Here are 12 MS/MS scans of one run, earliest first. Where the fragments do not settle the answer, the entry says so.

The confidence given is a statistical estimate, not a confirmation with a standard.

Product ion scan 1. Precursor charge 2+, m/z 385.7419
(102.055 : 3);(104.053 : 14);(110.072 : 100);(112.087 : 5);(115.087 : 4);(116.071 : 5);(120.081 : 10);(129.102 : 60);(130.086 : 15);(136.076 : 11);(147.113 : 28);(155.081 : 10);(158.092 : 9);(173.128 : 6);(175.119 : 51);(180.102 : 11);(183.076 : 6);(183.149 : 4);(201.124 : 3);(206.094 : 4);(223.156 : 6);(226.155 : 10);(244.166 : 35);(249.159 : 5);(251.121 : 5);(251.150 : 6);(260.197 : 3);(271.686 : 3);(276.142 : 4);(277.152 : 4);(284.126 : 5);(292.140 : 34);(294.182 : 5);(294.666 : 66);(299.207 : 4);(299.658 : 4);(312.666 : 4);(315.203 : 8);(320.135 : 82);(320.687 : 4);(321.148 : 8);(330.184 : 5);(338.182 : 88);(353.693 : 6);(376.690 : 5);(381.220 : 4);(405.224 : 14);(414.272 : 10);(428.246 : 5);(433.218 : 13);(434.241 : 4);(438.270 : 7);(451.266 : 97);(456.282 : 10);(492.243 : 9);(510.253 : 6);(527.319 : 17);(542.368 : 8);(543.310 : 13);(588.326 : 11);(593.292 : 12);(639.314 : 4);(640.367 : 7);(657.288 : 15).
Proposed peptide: KLDVAPK
Confidence in the match: 0.60
Other possibilities: VTNIVPK (confidence 0.05)
More than one peptide fits the precursor and some of the fragments.
Observed mass: 769.469 Da
Fragment matches for the leading candidate: 147.113 [y1]; 244.166 [y2]; 315.203 [y3]; 414.272 [y4]; 456.282 [b4]; 527.319 [b5]; 129.102 [y1-H2O]; 130.086 [y1-NH3]; 226.155 [y2-H2O]; 438.270 [b4-H2O]

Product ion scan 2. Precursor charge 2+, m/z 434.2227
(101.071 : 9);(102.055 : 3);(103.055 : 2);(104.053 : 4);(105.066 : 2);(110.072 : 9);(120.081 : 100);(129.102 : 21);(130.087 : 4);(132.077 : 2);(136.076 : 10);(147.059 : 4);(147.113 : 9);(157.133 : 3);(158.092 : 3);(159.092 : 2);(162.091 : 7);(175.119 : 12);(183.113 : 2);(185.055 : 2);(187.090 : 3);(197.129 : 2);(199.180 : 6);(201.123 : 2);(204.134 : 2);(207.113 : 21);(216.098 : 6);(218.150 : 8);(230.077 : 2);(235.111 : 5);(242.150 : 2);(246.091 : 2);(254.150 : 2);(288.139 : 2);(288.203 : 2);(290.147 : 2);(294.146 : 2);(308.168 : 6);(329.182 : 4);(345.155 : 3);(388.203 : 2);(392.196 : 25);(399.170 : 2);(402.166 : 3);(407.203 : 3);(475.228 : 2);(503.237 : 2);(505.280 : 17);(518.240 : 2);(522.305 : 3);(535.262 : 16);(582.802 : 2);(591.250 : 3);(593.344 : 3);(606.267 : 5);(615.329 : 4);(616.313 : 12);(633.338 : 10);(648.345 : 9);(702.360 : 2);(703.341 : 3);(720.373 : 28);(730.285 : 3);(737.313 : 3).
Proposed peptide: FSQIC[+71.0371]AK
Confidence in the match: 0.90
Share of listed intensity explained: 65%
Bond coverage: 6 of 6
From protein: ATP synthase F(1) complex subunit epsilon, mitochondrial (Atp5f1e, P56382)
Organism: Mus musculus
Observed mass: 866.431 Da
Fragment matches: 147.113 [y1]; 218.150 [y2]; 392.196 [y3]; 505.280 [y4]; 633.338 [y5]; 720.373 [y6]; 235.111 [b2]; 129.102 [y1-H2O]; 130.087 [y1-NH3]; 201.123 [y2-NH3]; 616.313 [y5-NH3]; 702.360 [y6-H2O]; 703.341 [y6-NH3]; 345.155 [b3-H2O]; 207.113 [a2]; 216.098 [int. SQ]; 242.150 [int. QI]; 246.091 [int. C[+71.0371]A]; 288.139 [int. IC[+71.0371]]; 329.182 [int. SQI]; 101.071 [immonium Q]; 120.081 [immonium F]

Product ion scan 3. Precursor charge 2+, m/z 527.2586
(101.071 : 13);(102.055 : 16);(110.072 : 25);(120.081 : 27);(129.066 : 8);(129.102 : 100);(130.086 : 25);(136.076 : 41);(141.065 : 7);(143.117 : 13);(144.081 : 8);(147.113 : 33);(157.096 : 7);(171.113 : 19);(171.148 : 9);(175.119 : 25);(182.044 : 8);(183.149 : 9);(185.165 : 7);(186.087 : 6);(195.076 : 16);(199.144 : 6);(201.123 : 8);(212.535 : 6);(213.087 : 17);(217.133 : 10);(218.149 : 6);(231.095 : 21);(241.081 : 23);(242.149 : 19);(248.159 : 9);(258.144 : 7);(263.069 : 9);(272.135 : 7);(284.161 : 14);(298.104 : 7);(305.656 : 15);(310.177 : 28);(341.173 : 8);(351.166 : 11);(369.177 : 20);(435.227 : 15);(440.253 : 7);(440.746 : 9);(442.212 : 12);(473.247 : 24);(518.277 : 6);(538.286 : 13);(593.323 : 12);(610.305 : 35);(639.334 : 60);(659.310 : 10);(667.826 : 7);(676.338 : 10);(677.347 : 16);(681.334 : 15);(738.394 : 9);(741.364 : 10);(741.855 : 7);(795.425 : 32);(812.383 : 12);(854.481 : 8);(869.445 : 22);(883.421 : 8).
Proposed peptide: EEGVTS[+27.9949]LYK
Confidence in the match: 0.85
Share of listed intensity explained: 40%
Bond coverage: 6 of 8
From protein: Mitochondrial carnitine/acylcarnitine carrier protein (Slc25a20, Q9Z2Z6)
Organism: Mus musculus
Observed mass: 1052.503 Da
Fragment matches: 147.113 [y1]; 310.177 [y2]; 538.286 [y4]; 639.334 [y5]; 738.394 [y6]; 795.425 [y7]; 129.102 [y1-H2O]; 130.086 [y1-NH3]; 241.081 [b2-H2O]; 298.104 [b3-H2O]; 102.055 [a1]; 231.095 [a2]; 258.144 [int. GVT]; 136.076 [immonium Y]

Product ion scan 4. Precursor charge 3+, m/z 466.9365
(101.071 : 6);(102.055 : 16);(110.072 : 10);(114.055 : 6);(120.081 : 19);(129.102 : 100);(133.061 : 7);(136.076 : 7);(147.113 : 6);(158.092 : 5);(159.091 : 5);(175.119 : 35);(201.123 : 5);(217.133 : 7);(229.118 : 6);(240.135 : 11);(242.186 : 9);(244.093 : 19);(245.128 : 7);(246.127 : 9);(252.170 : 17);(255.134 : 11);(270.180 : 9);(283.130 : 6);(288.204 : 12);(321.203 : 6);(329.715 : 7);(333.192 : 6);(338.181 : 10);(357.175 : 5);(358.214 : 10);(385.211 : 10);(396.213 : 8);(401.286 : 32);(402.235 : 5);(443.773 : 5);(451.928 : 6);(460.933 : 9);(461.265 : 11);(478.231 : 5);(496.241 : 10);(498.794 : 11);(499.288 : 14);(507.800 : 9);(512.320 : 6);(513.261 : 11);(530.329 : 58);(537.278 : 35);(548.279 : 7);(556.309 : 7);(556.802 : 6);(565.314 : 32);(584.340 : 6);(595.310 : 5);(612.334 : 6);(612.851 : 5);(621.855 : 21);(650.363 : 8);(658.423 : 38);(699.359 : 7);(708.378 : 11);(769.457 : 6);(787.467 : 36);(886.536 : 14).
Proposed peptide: [+27.9949]-KLDQVEKELLR
Confidence in the match: 0.85
Share of listed intensity explained: 73%
Bond coverage: 10 of 10
From protein: ATP synthase peripheral stalk subunit OSCP, mitochondrial (Atp5po, Q9DB20)
Organism: Mus musculus
Observed mass: 1397.788 Da
Fragment matches: 175.119 [y1]; 288.204 [y2]; 401.286 [y3]; 530.329 [y4]; 658.423 [y5]; 329.715 [y5^2]; 787.467 [y6]; 886.536 [y7]; 443.773 [y7^2]; 507.800 [y8^2]; 565.314 [y9^2]; 621.855 [y10^2]; 270.180 [b2]; 385.211 [b3]; 513.261 [b4]; 612.334 [b5]; 556.309 [b9^2]; 612.851 [b10^2]; 158.092 [y1-NH3]; 512.320 [y4-H2O]; 321.203 [y5-NH3^2]; 769.457 [y6-H2O]; 498.794 [y8-H2O^2]; 499.288 [y8-NH3^2]; 556.802 [y9-NH3^2]; 252.170 [b2-H2O]; 496.241 [b4-NH3]; 595.310 [b5-NH3]; 129.102 [a1]; 242.186 [a2]; 584.340 [a5]; 460.933 [parent-H2O^3]; 461.265 [parent-NH3^3]; 201.123 [int. LD-CO]; 229.118 [int. LD]; 244.093 [int. DQ]; 357.175 [int. LDQ]; 101.071 [immonium Q]; 102.055 [immonium E]

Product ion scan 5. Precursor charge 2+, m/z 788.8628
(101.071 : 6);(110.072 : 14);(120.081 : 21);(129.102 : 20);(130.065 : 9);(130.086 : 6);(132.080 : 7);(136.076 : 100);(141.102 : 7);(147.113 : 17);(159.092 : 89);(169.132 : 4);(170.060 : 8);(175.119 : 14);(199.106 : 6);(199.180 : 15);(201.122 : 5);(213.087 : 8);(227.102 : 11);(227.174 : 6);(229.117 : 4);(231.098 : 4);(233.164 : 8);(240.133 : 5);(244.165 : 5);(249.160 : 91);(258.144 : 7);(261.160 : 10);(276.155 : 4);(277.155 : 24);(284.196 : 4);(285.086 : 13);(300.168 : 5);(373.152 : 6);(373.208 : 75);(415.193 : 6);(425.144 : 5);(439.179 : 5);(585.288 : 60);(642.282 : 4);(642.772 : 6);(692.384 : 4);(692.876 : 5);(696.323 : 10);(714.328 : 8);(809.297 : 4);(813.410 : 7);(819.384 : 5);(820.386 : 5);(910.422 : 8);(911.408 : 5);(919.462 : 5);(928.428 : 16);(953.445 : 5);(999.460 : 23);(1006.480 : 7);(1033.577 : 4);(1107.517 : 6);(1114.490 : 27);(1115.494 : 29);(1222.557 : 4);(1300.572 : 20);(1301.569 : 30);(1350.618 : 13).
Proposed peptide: YLWDAS[+27.9949]VEPDPEK
Confidence in the match: 0.90
Share of listed intensity explained: 74%
Bond coverage: 9 of 12
From protein: NADH dehydrogenase [ubiquinone] 1 beta subcomplex subunit 7 (Ndufb7, Q9CR61)
Organism: Mus musculus
Observed mass: 1575.711 Da
Fragment matches: 147.113 [y1]; 276.155 [y2]; 373.208 [y3]; 585.288 [y5]; 714.328 [y6]; 928.428 [y8]; 999.460 [y9]; 1114.490 [y10]; 1300.572 [y11]; 277.155 [b2]; 1301.569 [b11]; 129.102 [y1-H2O]; 130.086 [y1-NH3]; 258.144 [y2-H2O]; 696.323 [y6-H2O]; 910.422 [y8-H2O]; 911.408 [y8-NH3]; 642.282 [y11-NH3^2]; 249.160 [a2]; 199.106 [int. EP-CO]; 201.122 [int. VE-CO]; 213.087 [int. PD]; 227.102 [int. EP]; 229.117 [int. VE]; 300.168 [int. LW]; 373.152 [int. WDA]; 439.179 [int. EPDP]; 136.076 [immonium Y]; 159.092 [immonium W]; 1115.494 [y10 isotope]

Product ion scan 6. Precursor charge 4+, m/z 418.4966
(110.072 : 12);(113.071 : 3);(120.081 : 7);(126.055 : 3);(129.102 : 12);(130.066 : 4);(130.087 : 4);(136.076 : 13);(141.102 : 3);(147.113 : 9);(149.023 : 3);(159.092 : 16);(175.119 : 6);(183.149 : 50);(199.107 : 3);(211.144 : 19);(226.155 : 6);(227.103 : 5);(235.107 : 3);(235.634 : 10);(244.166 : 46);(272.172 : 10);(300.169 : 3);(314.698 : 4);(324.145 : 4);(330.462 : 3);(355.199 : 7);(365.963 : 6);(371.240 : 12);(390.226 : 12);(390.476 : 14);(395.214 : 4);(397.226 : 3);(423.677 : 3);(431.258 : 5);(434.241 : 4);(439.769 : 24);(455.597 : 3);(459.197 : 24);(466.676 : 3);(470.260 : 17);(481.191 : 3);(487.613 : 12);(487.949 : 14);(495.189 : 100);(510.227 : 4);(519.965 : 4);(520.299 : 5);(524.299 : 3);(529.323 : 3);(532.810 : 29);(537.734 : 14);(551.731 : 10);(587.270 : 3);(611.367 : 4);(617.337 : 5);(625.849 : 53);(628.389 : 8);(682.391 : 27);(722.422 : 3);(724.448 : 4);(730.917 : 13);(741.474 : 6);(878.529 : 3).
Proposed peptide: LPPLWWHIVTRPR
Confidence in the match: 0.99
Share of listed intensity explained: 54%
Bond coverage: 11 of 12
From protein: NADH dehydrogenase [ubiquinone] 1 beta subcomplex subunit 9 (Ndufb9, Q9CQJ8)
Organism: Mus musculus
Observed mass: 1669.957 Da
Fragment matches: 175.119 [y1]; 272.172 [y2]; 529.323 [y4]; 628.389 [y5]; 314.698 [y5^2]; 741.474 [y6]; 371.240 [y6^2]; 878.529 [y7]; 439.769 [y7^2]; 532.810 [y8^2]; 625.849 [y9^2]; 682.391 [y10^2]; 730.917 [y11^2]; 487.613 [y11^3]; 365.963 [y11^4]; 519.965 [y12^3]; 390.226 [y12^4]; 211.144 [b2]; 611.367 [y5-NH3]; 724.448 [y6-NH3]; 431.258 [y7-NH3^2]; 524.299 [y8-NH3^2]; 617.337 [y9-NH3^2]; 183.149 [a2]; 300.169 [int. LW]; 324.145 [int. WH]; 397.226 [int. PLW]; 510.227 [int. WWH]; 110.072 [immonium H]; 159.092 [immonium W]; 390.476 [y12^4 isotope]; 487.949 [y11^3 isotope]; 520.299 [y12^3 isotope]

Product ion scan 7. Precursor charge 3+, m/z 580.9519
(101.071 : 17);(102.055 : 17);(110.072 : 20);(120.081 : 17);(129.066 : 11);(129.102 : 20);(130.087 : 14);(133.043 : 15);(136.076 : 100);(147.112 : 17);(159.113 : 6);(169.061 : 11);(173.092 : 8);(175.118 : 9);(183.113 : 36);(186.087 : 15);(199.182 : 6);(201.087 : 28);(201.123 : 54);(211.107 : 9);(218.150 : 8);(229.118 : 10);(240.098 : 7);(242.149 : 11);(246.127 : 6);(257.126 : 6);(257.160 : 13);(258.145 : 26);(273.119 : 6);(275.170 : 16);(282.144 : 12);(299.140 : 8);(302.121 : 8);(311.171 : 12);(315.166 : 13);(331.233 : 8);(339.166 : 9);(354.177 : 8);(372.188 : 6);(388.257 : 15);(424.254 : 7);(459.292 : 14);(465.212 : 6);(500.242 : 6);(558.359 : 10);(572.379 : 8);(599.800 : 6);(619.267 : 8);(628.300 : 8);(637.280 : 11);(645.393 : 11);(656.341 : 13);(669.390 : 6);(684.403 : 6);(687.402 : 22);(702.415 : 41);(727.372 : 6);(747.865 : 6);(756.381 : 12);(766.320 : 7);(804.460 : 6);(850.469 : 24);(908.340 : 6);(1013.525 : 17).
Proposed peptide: EVAELAEC[+57.0215]IGSGLIQK and an aluminium ion in place of three protons (+23.958 Da), position not fixed by the fragments
Confidence in the match: 0.90
From protein: Long-chain-fatty-acid--CoA ligase 1 (Acsl1, P41216)
Organism: Mus musculus
Observed mass: 1739.834 Da
Fragment matches: 147.112 [y1]; 275.170 [y2]; 388.257 [y3]; 558.359 [y5]; 645.393 [y6]; 702.415 [y7]; 229.118 [b2]; 766.320 [b7]; 129.102 [y1-H2O]; 130.087 [y1-NH3]; 257.160 [y2-H2O]; 258.145 [y2-NH3]; 684.403 [y7-H2O]; 747.865 [y14-H2O^2]; 211.107 [b2-H2O]; 282.144 [b3-H2O]; 908.340 [b8-H2O]; 102.055 [a1]; 201.123 [a2]; 315.166 [int. IGSG]; 101.071 [immonium Q]; 133.043 [immonium C(cam)]

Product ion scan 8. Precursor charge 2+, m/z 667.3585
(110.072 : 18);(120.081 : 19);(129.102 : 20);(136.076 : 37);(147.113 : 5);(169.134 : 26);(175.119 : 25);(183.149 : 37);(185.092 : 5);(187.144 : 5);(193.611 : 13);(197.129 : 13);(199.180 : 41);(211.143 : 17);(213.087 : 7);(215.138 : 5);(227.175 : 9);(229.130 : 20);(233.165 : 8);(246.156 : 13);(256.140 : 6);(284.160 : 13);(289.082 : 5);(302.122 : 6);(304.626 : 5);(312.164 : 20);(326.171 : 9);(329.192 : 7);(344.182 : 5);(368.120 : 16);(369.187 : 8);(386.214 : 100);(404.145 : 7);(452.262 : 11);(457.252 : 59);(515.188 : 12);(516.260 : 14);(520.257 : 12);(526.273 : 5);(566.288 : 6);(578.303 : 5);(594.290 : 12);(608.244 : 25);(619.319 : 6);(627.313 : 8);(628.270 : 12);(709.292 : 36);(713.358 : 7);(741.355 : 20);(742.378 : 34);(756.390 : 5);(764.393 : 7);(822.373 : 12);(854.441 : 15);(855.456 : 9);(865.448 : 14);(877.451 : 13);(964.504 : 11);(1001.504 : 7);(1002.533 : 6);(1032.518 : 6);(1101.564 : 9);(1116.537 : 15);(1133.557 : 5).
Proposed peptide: TLT[+27.9949]IDAIQFQR
Confidence in the match: 0.40
Observed mass: 1332.702 Da
Fragment matches: 175.119 [y1]; 578.303 [y4]; 877.451 [y7]; 215.138 [b2]; 344.182 [b3]; 1101.564 [y9-H2O]; 197.129 [b2-H2O]; 326.171 [b3-H2O]; 187.144 [a2]; 120.081 [immonium F]

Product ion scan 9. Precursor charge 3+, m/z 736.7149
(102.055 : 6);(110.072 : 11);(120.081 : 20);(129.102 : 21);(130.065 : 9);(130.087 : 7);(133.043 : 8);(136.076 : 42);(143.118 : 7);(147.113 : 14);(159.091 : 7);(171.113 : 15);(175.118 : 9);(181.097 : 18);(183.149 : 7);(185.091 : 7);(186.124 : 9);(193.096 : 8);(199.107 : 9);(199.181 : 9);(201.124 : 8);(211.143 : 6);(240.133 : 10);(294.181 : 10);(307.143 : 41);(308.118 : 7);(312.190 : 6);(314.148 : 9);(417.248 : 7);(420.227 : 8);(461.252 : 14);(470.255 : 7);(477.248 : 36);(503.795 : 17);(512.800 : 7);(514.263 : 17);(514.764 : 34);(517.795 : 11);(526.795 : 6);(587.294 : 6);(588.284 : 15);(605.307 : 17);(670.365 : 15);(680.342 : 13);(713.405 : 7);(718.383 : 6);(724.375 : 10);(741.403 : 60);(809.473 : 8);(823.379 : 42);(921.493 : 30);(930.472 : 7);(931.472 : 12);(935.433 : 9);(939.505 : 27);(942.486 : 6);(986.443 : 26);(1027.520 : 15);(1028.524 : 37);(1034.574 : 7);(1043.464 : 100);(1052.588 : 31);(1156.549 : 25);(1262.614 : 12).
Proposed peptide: GLAK[+57.0215]GWAPTLIGYSMQGLC[+57.0215]K
Confidence in the match: 0.75
Observed mass: 2207.123 Da
Fragment matches: 147.113 [y1]; 307.143 [y2]; 420.227 [y3]; 477.248 [y4]; 605.307 [y5]; 823.379 [y7]; 986.443 [y8]; 1043.464 [y9]; 1156.549 [y10]; 171.113 [b2]; 670.365 [b6]; 741.403 [b7]; 939.505 [b9]; 470.255 [b9^2]; 1052.588 [b10]; 526.795 [b10^2]; 129.102 [y1-H2O]; 130.087 [y1-NH3]; 588.284 [y5-NH3]; 724.375 [b7-NH3]; 921.493 [b9-H2O]; 461.252 [b9-H2O^2]; 1034.574 [b10-H2O]; 517.795 [b10-H2O^2]; 942.486 [b18-H2O^2]; 143.118 [a2]; 713.405 [a7]; 181.097 [int. PT-H2O]; 199.107 [int. PT]; 294.181 [int. PTL-H2O]; 312.190 [int. PTL]; 133.043 [immonium C(cam)]; 136.076 [immonium Y]; 159.091 [immonium W]

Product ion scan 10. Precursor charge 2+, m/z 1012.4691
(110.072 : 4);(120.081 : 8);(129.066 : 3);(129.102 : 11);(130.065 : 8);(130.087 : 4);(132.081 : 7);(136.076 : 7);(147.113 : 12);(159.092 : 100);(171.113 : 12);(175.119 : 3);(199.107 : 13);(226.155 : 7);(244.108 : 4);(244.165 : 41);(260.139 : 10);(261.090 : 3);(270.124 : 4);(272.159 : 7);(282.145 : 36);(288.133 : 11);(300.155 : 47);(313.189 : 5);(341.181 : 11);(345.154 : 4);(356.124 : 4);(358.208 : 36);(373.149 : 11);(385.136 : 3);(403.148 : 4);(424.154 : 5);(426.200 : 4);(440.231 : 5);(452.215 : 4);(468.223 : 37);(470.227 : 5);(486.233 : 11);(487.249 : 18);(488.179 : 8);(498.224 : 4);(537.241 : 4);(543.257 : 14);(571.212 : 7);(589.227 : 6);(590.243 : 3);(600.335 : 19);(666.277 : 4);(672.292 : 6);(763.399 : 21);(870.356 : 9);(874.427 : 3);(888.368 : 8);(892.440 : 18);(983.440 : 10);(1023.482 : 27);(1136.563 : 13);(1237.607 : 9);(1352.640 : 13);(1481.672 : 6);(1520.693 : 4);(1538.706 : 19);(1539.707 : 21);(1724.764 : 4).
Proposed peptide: [+27.9949]-GITWGEDTLMEYLENPK
Confidence in the match: 0.85
Share of listed intensity explained: 90%
Bond coverage: 15 of 16
From protein: Cytochrome c, somatic (Cycs, P62897)
Organism: Mus musculus
Observed mass: 2022.924 Da
Fragment matches: 147.113 [y1]; 244.165 [y2]; 358.208 [y3]; 487.249 [y4]; 600.335 [y5]; 763.399 [y6]; 892.440 [y7]; 1023.482 [y8]; 1136.563 [y9]; 1237.607 [y10]; 1352.640 [y11]; 1481.672 [y12]; 1538.706 [y13]; 1724.764 [y14]; 199.107 [b2]; 300.155 [b3]; 486.233 [b4]; 543.257 [b5]; 672.292 [b6]; 888.368 [b8]; 129.102 [y1-H2O]; 130.087 [y1-NH3]; 226.155 [y2-H2O]; 341.181 [y3-NH3]; 470.227 [y4-NH3]; 874.427 [y7-H2O]; 1520.693 [y13-H2O]; 282.145 [b3-H2O]; 468.223 [b4-H2O]; 870.356 [b8-H2O]; 983.440 [b9-H2O]; 171.113 [a2]; 272.159 [a3]; 244.108 [int. WG]; 260.139 [int. TW-CO]; 261.090 [int. ME]; 270.124 [int. TW-H2O]; 288.133 [int. TW]; 345.154 [int. TWG]; 373.149 [int. WGE]; 403.148 [int. GEDT]; 424.154 [int. MEY]; 488.179 [int. WGED]; 537.241 [int. LMEY]; 136.076 [immonium Y]; 159.092 [immonium W]; 1539.707 [y13 isotope]

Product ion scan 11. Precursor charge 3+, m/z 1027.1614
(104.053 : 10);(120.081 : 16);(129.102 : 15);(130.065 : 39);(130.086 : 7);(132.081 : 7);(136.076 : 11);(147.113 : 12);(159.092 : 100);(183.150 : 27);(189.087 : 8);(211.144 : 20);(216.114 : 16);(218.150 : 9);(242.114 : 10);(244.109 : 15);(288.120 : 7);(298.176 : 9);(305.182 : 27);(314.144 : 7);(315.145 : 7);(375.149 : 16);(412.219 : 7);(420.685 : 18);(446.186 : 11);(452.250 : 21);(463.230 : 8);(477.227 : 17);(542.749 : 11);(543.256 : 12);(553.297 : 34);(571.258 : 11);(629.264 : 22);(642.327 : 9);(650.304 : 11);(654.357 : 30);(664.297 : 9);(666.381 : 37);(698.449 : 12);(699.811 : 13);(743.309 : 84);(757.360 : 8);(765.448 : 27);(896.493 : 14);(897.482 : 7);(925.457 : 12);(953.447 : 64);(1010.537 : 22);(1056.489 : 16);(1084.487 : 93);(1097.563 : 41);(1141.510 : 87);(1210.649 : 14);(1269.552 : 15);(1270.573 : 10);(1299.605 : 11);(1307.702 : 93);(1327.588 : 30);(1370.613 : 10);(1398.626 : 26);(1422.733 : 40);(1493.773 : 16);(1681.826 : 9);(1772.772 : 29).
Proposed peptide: [+27.9949]-ERWENPLMGWASTADPLSNMVLTFSAK
Confidence in the match: 0.75
Observed mass: 3078.462 Da
Fragment matches: 147.113 [y1]; 218.150 [y2]; 305.182 [y3]; 452.250 [y4]; 553.297 [y5]; 666.381 [y6]; 765.448 [y7]; 896.493 [y8]; 1010.537 [y9]; 1097.563 [y10]; 1210.649 [y11]; 1307.702 [y12]; 654.357 [y12^2]; 1422.733 [y13]; 1493.773 [y14]; 314.144 [b2]; 629.264 [b4]; 743.309 [b5]; 420.685 [b6^2]; 953.447 [b7]; 477.227 [b7^2]; 1084.487 [b8]; 542.749 [b8^2]; 1141.510 [b9]; 571.258 [b9^2]; 1327.588 [b10]; 664.297 [b10^2]; 1398.626 [b11]; 699.811 [b11^2]; 1772.772 [b15]; 129.102 [y1-H2O]; 130.086 [y1-NH3]; 925.457 [a7]; 1056.489 [a8]; 183.150 [int. PL-CO]; 189.087 [int. ST]; 211.144 [int. PL]; 216.114 [int. GW-CO]; 244.109 [int. GW]; 288.120 [int. TAD]; 298.176 [int. PLS]; 315.145 [int. GWA]; 375.149 [int. MGW]; 412.219 [int. PLSN]; 446.186 [int. MGWA]; 543.256 [int. PLSNM]; 642.327 [int. PLSNMV]; 104.053 [immonium M]; 120.081 [immonium F]; 159.092 [immonium W]

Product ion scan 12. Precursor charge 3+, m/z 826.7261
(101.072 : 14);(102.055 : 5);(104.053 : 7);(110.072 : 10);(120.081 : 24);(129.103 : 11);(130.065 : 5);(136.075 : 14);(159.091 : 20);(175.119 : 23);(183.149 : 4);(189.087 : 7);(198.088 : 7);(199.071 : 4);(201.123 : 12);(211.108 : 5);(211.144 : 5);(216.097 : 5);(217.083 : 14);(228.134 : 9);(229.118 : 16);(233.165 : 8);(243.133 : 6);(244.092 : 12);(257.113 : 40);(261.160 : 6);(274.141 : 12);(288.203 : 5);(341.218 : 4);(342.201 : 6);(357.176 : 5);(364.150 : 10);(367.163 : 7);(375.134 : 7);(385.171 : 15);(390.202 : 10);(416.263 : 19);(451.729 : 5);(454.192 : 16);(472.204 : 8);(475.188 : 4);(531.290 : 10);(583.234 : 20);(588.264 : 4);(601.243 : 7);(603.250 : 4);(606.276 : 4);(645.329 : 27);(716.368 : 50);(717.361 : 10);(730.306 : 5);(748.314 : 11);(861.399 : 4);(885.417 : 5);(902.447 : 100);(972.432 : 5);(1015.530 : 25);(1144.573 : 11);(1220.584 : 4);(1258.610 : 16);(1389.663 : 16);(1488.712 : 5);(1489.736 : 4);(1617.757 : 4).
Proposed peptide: [+27.9949]-EVQSEFIEVMNEIWANDQIR
Confidence in the match: 0.60
Other possibilities: EVQS[+27.9949]EFIEVMNEIWANDQIR (confidence 0.20)
These differ only in where the modification sits.
Observed mass: 2477.156 Da
Fragment matches for the leading candidate: 175.119 [y1]; 288.203 [y2]; 416.263 [y3]; 531.290 [y4]; 645.329 [y5]; 716.368 [y6]; 902.447 [y7]; 451.729 [y7^2]; 1015.530 [y8]; 1144.573 [y9]; 1258.610 [y10]; 1389.663 [y11]; 1488.712 [y12]; 1617.757 [y13]; 257.113 [b2]; 385.171 [b3]; 472.204 [b4]; 601.243 [b5]; 748.314 [b6]; 861.399 [b7]; 885.417 [y7-NH3]; 367.163 [b3-H2O]; 454.192 [b4-H2O]; 583.234 [b5-H2O]; 730.306 [b6-H2O]; 972.432 [b8-H2O]; 229.118 [a2]; 357.176 [a3]; 189.087 [int. SE-CO]; 198.088 [int. QS-H2O]; 199.071 [int. SE-H2O]; 216.097 [int. QS]; 217.083 [int. SE]; 228.134 [int. VQ]; 233.165 [int. FI-CO]; 243.133 [int. IE]; 244.092 [int. NE]; 261.160 [int. FI]; 342.201 [int. IEV]; 364.150 [int. SEF]; 375.134 [int. MNE]; 390.202 [int. EFI]; 101.072 [immonium Q]; 102.055 [immonium E]; 104.053 [immonium M]; 120.081 [immonium F]; 159.091 [immonium W]

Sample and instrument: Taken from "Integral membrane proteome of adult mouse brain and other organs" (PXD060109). Sample origin: Mus musculus. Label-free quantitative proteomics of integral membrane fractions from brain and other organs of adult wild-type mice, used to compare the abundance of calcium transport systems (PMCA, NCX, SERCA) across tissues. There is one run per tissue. Sample details: genotype: wild type; material: heart; extract: integral membrane fraction (carbonate-extracted); time: adult. The digest was prepared with trypsin.